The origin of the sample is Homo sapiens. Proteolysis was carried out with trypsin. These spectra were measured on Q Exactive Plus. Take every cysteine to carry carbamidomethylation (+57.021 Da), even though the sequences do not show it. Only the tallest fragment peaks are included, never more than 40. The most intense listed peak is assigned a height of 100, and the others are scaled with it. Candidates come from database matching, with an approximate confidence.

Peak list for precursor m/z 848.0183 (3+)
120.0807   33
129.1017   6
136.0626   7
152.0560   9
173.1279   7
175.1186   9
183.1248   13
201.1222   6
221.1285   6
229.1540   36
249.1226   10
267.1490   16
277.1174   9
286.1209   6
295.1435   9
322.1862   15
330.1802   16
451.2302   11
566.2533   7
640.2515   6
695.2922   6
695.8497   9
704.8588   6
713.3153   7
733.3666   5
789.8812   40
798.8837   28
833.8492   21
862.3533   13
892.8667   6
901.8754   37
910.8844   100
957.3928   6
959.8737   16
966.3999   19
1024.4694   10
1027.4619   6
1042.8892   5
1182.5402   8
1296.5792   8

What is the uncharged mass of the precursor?
Mass (neutral) 2541.033 Da, computed as (m/z − 1.00728) × 3.

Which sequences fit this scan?
1. VTFFEPGS[Phospho]GDENGTSNKEDEFR (prob. 99%)

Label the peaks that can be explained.
120.0807 is immonium F, 173.1279 is a2, 175.1186 is y1, 201.1222 is b2, 221.1285 is internal TF-CO, 249.1226 is internal TF, 267.1490 is internal FF-CO, 277.1174 is internal FE, 295.1435 is internal FF, 322.1862 is y2, 330.1802 is b3-H2O, 451.2302 is y3, 566.2533 is y4, 695.2922 is y5, 713.3153 is y12²⁺, 833.8492 is y15-H3PO4²⁺, 862.3533 is y16-H3PO4²⁺, 910.8844 is y17-H3PO4²⁺, 959.8737 is y17²⁺, 1024.4694 is y8, 1182.5402 is y10, 1296.5792 is y11